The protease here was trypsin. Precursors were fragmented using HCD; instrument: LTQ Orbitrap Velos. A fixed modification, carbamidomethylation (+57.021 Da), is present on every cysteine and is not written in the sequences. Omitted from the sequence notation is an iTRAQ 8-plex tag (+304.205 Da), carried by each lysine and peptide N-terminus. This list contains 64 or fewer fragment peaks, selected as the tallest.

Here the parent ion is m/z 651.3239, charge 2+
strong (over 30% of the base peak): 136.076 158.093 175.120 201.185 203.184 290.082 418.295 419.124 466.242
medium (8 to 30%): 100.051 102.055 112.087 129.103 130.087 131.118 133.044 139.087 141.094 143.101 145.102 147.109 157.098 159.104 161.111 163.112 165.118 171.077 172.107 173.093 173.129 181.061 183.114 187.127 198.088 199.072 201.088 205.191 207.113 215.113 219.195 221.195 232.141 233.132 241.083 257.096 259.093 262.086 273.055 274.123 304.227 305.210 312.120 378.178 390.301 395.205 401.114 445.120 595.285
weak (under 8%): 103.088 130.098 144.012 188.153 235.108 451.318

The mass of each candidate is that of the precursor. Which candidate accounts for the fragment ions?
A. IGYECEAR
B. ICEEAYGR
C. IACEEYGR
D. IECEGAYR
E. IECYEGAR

Choose B, ICEEAYGR.

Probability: 99%
Fragment annotation: 175.120 = y1, 232.141 = y2, 395.205 = y3, 466.242 = y4, 595.285 = y5, 418.295 = b1, 158.093 = y1-NH3, 215.113 = y2-NH3, 378.178 = y3-NH3, 390.301 = a1, 401.114 = internal CEE-H2O, 419.124 = internal CEE, 102.055 = E immonium, 112.087 = R-NH3 immonium, 133.044 = C(cam) immonium, 136.076 = Y immonium, 305.210 = tag ion